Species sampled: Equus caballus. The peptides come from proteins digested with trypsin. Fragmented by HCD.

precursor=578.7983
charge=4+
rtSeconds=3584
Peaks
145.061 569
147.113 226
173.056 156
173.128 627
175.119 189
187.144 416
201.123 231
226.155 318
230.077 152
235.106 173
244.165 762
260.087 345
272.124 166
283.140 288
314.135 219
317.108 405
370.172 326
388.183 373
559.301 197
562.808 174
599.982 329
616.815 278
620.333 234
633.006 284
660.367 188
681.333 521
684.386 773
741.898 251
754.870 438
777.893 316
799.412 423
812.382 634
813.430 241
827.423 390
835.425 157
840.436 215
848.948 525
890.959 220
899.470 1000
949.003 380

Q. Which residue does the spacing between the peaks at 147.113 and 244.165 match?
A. The gap amounts to 97.052; the matching residue is proline (P) at residue mass 97.053.

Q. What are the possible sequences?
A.
* SGDGVVTVDDLRGVYNGRAHPK: very strong

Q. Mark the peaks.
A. 145.061 b2, 147.113 y1, 173.056 internal GD, 173.128 internal VT-CO, 201.123 internal VT, 226.155 y2-H2O, 230.077 internal GDG, 244.165 y2, 260.087 b3, 272.124 internal DGV, 317.108 b4, 599.982 y16^3, 633.006 y17^3, 684.386 y12^2, 741.898 y13^2, 799.412 y14^2, 812.382 b9-H2O, 840.436 y15-NH3^2, 848.948 y15^2, 890.959 y16-NH3^2, 899.470 y16^2, 949.003 y17^2

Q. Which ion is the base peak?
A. The peak at m/z 899.470 comes from y16^2, that is, the last 16 residues (TVDDLRGVYNGRAHPK), charge 2+.